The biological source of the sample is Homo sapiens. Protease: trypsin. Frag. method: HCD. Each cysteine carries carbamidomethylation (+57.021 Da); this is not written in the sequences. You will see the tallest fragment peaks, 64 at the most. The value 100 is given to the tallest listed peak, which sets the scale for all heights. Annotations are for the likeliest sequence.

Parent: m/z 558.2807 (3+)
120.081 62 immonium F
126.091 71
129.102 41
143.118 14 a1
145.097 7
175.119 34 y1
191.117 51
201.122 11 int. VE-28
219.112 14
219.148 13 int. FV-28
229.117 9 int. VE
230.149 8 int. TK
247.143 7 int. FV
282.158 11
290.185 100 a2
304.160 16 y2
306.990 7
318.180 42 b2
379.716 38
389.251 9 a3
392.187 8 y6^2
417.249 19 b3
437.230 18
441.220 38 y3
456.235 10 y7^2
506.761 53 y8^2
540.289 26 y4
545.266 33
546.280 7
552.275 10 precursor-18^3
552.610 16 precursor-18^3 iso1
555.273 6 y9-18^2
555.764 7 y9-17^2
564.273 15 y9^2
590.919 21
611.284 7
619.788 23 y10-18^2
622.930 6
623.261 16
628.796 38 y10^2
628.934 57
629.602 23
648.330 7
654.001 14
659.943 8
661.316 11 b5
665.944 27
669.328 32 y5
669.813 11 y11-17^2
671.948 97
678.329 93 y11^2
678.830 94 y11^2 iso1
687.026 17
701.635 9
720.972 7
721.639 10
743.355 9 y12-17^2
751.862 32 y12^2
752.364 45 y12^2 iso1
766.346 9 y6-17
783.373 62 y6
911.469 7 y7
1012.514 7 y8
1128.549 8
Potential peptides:
1) [Acetyl]-KFVEDTKNEVHER	0.98
Mods: acetylation on the N-terminus
Formula: C72H113N21O25
Monoisotopic mass: 1671.8216 Da
Intensity explained: 61%
Measured neutral mass: 1671.820 Da
Order taken from the database: none